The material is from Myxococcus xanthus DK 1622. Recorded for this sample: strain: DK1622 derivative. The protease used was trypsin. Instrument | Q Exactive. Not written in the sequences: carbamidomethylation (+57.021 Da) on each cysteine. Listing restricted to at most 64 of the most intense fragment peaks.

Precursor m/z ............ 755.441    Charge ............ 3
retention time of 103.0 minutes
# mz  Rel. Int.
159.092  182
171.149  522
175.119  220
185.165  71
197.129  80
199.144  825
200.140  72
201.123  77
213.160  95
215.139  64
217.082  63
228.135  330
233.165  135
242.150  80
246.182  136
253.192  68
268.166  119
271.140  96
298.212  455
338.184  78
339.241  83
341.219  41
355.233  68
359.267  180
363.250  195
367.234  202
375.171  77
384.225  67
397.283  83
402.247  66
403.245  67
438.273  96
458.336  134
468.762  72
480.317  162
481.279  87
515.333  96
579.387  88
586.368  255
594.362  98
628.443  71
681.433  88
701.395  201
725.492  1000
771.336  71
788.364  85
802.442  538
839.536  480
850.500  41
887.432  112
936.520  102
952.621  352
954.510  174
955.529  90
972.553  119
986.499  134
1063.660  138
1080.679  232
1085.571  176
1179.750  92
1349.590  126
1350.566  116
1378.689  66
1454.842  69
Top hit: VVVVGNLESGMVQLNPGLVIVK (confidence 99%)
Mods: none | Calculated monoisotopic mass: 2263.2974 Da | Share of listed intensity explained: 65% | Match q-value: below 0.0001 | Taxon: Myxococcus xanthus | Order not shown by the fragments: G5-L7, S9-M11, G17-L18, V21-K22
Identified fragments:
| m/z | ion |
|---|---|
| 246.182 | y2 |
| 359.267 | y3 |
| 458.336 | y4 |
| 628.443 | y6 |
| 725.492 | y7 |
| 363.250 | y7++ |
| 839.536 | y8 |
| 952.621 | y9 |
| 1080.679 | y10 |
| 1179.750 | y11 |
| 1454.842 | y14 |
| 199.144 | b2 |
| 298.212 | b3 |
| 397.283 | b4 |
| 681.433 | b7 |
| 1085.571 | b11 |
| 1063.660 | y10-NH3 |
| 936.520 | b10-H2O |
| 171.149 | a2 |
| 185.165 | int(LV-CO) |
| 200.140 | int(NL-CO) |
| 213.160 | int(LV) |
| 217.082 | int(ES) |
| 228.135 | int(NL) |
| 242.150 | int(QL) |
| 268.166 | int(PGL) |
| 271.140 | int(VGN) |
| 341.219 | int(VQL) |
| 355.233 | int(VVVG) |
| 367.234 | int(PGLV) |
| 375.171 | int(SGMV) |
| 384.225 | int(VGNL) |
| 480.317 | int(PGLVI) |
| 579.387 | int(PGLVIV) |
Probable second peptide in the scan: STWNFHLGGEYGITDALQVR [z=3] - y1 175.119, y3 402.247, y4 515.333, y5 586.368, y6 701.395, y7 802.442, y9 972.553, b12 1349.590